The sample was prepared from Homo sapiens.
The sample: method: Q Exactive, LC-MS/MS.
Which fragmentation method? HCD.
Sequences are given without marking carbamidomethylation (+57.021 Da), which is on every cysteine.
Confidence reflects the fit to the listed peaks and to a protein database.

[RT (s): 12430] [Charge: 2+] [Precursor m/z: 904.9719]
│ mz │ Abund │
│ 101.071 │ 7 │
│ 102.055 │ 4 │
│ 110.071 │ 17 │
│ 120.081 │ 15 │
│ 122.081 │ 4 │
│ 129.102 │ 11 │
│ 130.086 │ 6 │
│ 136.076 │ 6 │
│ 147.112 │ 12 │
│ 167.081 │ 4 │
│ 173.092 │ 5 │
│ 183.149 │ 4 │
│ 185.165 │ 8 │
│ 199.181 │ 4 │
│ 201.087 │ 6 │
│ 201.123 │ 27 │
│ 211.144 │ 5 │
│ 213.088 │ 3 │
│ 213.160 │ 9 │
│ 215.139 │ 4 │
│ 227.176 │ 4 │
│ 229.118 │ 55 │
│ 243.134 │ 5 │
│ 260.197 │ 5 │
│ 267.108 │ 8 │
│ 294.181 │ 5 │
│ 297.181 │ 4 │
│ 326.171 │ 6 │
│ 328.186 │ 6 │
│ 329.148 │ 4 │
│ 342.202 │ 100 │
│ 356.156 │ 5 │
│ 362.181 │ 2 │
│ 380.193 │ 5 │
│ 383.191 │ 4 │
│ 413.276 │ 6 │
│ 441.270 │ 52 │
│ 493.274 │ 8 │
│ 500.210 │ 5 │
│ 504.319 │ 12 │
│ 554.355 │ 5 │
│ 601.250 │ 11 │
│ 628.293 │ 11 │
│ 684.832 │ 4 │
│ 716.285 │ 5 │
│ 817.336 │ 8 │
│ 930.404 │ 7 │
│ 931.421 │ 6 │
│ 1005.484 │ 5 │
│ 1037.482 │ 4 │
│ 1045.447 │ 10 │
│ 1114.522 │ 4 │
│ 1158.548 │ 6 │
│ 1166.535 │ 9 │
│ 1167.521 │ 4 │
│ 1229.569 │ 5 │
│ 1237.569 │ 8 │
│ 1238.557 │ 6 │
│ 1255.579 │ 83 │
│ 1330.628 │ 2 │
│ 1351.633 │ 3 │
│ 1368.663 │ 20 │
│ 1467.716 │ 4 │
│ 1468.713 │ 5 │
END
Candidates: {"DILVLPLDLTDTGSHEA": "secure, 99%"}
PTMs: none
Calculated monoisotopic mass: 1807.9204 Da
Intensity explained: 69%
Cleavages seen: 9 of 16
Protein match: Dehydrogenase/reductase SDR family member 7 (DHRS7, Q9Y394)
Species: Homo sapiens
Precursor neutral mass: 1807.929 Da
Ion assignments: 356.156: y3 | 500.210: y5 | 716.285: y7 | 817.336: y8 | 1045.447: y10 | 1255.579: y12 | 628.293: y12²⁺ | 1368.663: y13 | 684.832: y13²⁺ | 229.118: b2 | 342.202: b3 | 441.270: b4 | 554.355: b5 | 201.087: y2-H2O | 1237.569: y12-H2O | 201.123: a2 | 413.276: a4 | 183.149: int. LP-CO | 185.165: int. LV-CO | 199.181: int. IL-CO | 211.144: int. LP | 213.160: int. LV | 215.139: int. LT | 227.176: int. IL | 267.108: int. HE | 326.171: int. PLD | 102.055: E immonium | 110.071: H immonium